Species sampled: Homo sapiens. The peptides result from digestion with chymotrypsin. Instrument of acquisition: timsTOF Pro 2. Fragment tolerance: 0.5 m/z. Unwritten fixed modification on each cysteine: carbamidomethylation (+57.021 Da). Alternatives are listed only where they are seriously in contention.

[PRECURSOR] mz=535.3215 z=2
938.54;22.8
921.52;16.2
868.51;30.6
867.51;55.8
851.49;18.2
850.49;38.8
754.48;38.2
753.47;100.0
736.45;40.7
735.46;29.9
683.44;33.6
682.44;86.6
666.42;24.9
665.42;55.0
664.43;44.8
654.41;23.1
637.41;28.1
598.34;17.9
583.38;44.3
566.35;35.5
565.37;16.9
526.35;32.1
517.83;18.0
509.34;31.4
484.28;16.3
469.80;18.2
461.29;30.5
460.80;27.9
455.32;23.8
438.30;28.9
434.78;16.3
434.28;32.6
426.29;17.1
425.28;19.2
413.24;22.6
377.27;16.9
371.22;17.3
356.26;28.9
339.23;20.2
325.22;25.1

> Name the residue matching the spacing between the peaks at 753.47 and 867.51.
The difference is 114.04, which corresponds to asparagine (N), residue mass 114.04.

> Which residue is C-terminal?
L/I (leucine or isoleucine).

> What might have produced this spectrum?
QKVVAGVANAL
Conf.: firm, 99%

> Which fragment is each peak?
339.23 = b(3)-NH3+ | 356.26 = b(3)+ | 371.22 = y(4)-NH3+ | 377.27 = b(8)++ | 434.28 = b(9)++ | 438.30 = b(4)-NH3+ | 455.32 = b(4)+ | 469.80 = b(10)++ | 509.34 = b(5)-NH3+ | 565.37 = b(6)-H2O+ | 566.35 = b(6)-NH3+ | 583.38 = b(6)+ | 598.34 = y(7)-NH3+ | 654.41 = a(7)+ | 664.43 = b(7)-H2O+ | 665.42 = b(7)-NH3+ | 666.42 = b(7)-NH3+ iso1 | 682.44 = b(7)+ | 683.44 = b(7)+ iso1 | 735.46 = b(8)-H2O+ | 736.45 = b(8)-NH3+ | 753.47 = b(8)+ | 754.48 = b(8)+ iso1 | 867.51 = b(9)+ | 868.51 = b(9)+ iso1 | 921.52 = b(10)-NH3+ | 938.54 = b(10)+

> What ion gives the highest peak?
The ion observed at m/z 753.47 is b(8)+. It represents the first 8 residues (QKVVAGVA), charge 1+.

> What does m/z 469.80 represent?
m/z 469.80 represents b(10)++, namely the first 10 residues (QKVVAGVANA), charge 2+.

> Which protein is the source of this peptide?
Hemoglobin subunit delta (HBD, P02042), residues 132 to 142; number of other genes with the same peptide: 2.